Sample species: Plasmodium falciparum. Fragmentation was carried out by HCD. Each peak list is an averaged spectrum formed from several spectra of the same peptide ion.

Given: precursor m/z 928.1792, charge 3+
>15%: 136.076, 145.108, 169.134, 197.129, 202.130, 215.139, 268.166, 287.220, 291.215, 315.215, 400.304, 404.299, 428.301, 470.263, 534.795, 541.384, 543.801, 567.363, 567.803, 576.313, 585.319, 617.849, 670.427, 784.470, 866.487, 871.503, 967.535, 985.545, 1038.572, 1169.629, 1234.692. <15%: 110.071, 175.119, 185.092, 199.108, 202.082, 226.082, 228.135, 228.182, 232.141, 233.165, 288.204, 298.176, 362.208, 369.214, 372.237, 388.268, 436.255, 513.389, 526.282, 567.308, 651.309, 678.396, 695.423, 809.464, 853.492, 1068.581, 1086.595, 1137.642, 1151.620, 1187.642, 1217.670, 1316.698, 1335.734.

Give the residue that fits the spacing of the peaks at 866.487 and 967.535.
Measured gap 101.048 versus residue mass 101.048: a match to threonine (T).

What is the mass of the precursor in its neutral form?
2781.516 Da, found by subtracting 1.00728 from the m/z and multiplying the difference by 3.

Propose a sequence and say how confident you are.
1. (itraq4)-GIIIENSNTTFLTPVATGNQYLK(itraq4), 99%

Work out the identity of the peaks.
| m/z | ion |
|---|---|
| 136.076 | imm(Y) |
| 145.108 | intact tag |
| 169.134 | internal PV-CO |
| 197.129 | internal PV |
| 199.108 | internal TP |
| 202.082 | internal NS |
| 202.130 | b1 |
| 215.139 | internal LT |
| 268.166 | internal PVA |
| 287.220 | a2 |
| 291.215 | y1 |
| 298.176 | internal TPV |
| 315.215 | b2 |
| 362.208 | internal TFL |
| 369.214 | internal TPVA |
| 400.304 | a3 |
| 404.299 | y2 |
| 428.301 | b3 |
| 470.263 | internal IIEN |
| 513.389 | a4 |
| 541.384 | b4 |
| 567.363 | y3 |
| 617.849 | y10^2 |
| 670.427 | b5 |
| 678.396 | y4-NH3 |
| 695.423 | y4 |
| 784.470 | b6 |
| 809.464 | y5 |
| 853.492 | b7-H2O |
| 866.487 | y6 |
| 871.503 | b7 |
| 967.535 | y7 |
| 985.545 | b8 |
| 1038.572 | y8 |
| 1068.581 | b9-H2O |
| 1086.595 | b9 |
| 1137.642 | y9 |
| 1169.629 | b10-H2O |
| 1187.642 | b10 |
| 1217.670 | y10-NH3 |
| 1234.692 | y10 |
| 1316.698 | b11-H2O |
| 1335.734 | y11 |

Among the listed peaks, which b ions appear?
b1, b2, b3, b4, b5, b6, b7, b8, b9 and b10.

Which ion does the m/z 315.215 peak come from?
Identity of m/z 315.215: b2 - the first 2 residues (GI), charge 1+.

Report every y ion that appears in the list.
y1, y2, y3, y4, y5, y6, y7, y8, y9, y10 and y11.